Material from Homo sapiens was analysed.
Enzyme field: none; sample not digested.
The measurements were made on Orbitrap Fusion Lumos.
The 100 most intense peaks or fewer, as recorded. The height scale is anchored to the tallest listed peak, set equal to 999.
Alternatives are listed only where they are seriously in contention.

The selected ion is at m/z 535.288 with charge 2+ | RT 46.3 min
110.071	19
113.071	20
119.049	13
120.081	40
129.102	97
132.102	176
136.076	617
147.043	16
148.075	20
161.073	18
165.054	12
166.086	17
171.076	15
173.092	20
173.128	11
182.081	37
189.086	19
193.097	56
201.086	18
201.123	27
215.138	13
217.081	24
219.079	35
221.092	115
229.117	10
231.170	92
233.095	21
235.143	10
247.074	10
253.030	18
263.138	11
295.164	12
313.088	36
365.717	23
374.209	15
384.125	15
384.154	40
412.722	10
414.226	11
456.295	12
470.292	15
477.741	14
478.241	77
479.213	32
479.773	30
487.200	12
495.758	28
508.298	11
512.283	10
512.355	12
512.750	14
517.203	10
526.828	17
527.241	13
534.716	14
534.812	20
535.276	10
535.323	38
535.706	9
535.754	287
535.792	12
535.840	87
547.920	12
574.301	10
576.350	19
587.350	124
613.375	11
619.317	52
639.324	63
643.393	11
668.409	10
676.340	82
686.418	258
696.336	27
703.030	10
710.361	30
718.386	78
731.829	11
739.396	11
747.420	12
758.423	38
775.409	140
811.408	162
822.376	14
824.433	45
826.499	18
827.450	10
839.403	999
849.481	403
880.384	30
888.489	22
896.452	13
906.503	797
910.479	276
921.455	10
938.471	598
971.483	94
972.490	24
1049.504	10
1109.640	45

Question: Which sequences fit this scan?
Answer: {"YGYVRAEVL": "99%"}

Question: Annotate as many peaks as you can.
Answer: y1 = 132.102, y2 = 231.170, y5 = 587.350, y6 = 686.418, y7 = 849.481, y8 = 906.503, b2 = 221.092, b3 = 384.154, b5 = 639.324, b6 = 710.361, b7 = 839.403, b8 = 938.471, y6-H2O = 668.409, y8-H2O = 888.489, b7-NH3 = 822.376, a2 = 193.097, a7 = 811.408, a8 = 910.479, int. AE-CO = 173.092, int. AE = 201.086, int. EV-CO = 201.123, int. EV = 229.117, int. YV-CO = 235.143, int. YV = 263.138, Imm-Y = 136.076

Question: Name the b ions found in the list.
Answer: b2, b3, b5, b6, b7 and b8.

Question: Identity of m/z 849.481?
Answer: m/z 849.481 is labelled y7, which refers to the last 7 residues (YVRAEVL), charge 1+.